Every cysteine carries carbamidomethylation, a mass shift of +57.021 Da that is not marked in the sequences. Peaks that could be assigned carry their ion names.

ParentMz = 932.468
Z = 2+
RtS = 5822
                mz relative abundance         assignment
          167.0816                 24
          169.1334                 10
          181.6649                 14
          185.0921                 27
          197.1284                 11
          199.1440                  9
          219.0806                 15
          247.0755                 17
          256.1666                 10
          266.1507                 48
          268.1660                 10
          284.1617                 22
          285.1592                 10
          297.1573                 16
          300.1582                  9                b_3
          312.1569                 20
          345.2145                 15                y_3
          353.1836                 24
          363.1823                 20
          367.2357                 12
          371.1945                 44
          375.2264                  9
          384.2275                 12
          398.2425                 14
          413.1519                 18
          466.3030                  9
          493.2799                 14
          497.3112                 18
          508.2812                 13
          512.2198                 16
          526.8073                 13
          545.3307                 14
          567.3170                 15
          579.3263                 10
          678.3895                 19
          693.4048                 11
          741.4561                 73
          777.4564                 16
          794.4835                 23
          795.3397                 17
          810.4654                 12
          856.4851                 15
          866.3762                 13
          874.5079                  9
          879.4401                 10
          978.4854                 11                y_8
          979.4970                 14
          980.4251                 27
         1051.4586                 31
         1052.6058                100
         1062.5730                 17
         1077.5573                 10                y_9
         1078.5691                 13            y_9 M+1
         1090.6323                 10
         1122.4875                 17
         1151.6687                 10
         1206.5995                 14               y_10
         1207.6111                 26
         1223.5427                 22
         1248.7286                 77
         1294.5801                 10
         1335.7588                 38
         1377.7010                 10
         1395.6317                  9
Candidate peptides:
#1 DAITSGIEVVW[Dioxidation]TNTPTK - 0.30
Observed mass: 1862.921 Da

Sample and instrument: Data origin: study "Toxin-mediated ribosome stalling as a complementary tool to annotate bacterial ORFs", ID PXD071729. Sample organism: Mycobacterium tuberculosis H37Rv. Digest: trypsin. Instrument for these spectra: Orbitrap Eclipse.